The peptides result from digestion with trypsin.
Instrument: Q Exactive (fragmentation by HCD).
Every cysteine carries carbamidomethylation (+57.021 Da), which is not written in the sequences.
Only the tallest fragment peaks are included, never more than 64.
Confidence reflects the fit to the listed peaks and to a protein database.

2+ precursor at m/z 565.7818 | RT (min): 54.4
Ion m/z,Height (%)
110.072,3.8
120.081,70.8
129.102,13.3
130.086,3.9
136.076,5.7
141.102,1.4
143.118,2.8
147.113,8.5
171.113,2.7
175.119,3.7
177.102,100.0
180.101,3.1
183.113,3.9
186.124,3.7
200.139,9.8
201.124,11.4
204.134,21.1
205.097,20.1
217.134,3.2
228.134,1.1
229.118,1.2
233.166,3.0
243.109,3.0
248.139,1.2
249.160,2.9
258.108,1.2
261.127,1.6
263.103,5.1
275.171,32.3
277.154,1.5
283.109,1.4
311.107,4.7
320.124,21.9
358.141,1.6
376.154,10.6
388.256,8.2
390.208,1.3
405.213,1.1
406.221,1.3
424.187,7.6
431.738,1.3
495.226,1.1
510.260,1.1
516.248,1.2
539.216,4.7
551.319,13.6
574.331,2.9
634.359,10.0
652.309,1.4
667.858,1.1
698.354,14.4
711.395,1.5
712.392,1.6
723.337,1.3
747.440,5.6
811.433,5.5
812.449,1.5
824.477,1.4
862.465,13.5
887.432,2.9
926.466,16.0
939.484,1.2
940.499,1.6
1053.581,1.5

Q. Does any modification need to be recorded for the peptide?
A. Yes. To be listed: oxidation on M5.

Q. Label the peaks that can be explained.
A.
y1 +K: 147.113
y2 +G: 204.134
y3 +A: 275.171
y4 +I: 388.256
y5 +Y: 551.319
y6 +M[+15.9949]: 698.354
y7 +L: 811.433
y7^2+: 406.221
y8 +D: 926.466
b2 +GF: 205.097
b3 +D: 320.124
y1-H2O: 129.102
y1-NH3: 130.086
y2-H2O: 186.124
y6-CH4SO: 634.359
y7-CH4SO: 747.440
y8-CH4SO: 862.465
b5-CH4SO: 516.248
a2: 177.102
int(DL-CO): 201.124
int(DL): 229.118
int(YI-CO): 249.160
int(LM[+15.9949]): 261.127
int(FD): 263.103
int(YI): 277.154
int(M[+15.9949]Y-CO): 283.109
int(M[+15.9949]Y): 311.107
int(DLM[+15.9949]): 376.154
int(YIAG): 405.213
int(LM[+15.9949]Y): 424.187
int(M[+15.9949]YIA): 495.226
int(DLM[+15.9949]Y): 539.216
immonium F: 120.081
immonium Y: 136.076

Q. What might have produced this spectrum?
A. {"GFDLM[+15.9949]YIAGK": "secure, 99%"}

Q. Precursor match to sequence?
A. We calculate m/z 565.7812, so the error is +1.1 ppm.

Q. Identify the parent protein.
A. Nephronectin (NPNT, A0ABI7Z288), residues 248 to 257.

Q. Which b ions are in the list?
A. b2 and b3.

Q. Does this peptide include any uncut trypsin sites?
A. None were missed.